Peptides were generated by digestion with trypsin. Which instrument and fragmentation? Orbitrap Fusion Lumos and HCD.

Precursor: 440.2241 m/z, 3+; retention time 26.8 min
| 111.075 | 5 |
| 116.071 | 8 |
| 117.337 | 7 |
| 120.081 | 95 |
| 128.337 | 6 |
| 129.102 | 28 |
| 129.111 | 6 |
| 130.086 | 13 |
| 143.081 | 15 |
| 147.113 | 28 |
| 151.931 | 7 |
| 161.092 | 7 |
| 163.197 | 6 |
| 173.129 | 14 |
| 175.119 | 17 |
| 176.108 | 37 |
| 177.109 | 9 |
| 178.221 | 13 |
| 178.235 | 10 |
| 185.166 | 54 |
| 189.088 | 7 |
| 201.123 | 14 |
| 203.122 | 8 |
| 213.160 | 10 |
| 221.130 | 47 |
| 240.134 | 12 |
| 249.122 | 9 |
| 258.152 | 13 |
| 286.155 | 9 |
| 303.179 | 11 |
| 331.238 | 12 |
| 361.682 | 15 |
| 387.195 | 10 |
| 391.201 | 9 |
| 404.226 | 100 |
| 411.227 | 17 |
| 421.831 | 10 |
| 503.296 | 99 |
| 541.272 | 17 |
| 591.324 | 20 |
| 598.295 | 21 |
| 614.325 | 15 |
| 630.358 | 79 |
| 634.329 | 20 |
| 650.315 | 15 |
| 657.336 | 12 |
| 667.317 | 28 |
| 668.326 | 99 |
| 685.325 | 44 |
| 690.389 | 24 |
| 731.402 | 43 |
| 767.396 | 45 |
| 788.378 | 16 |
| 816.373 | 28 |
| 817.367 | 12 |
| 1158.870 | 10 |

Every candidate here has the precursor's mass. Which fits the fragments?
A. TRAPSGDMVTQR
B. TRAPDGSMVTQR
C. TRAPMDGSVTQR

B.

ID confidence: firm, 99%
Fragment matches:
175.119 y1
258.152 b2
286.155 y2-NH3
303.179 y2
387.195 y3-NH3
404.226 y3
503.296 y4
541.272 b5
598.295 b6
634.329 y5
657.336 a7
667.317 b7-H2O
685.325 b7
788.378 a8
816.373 b8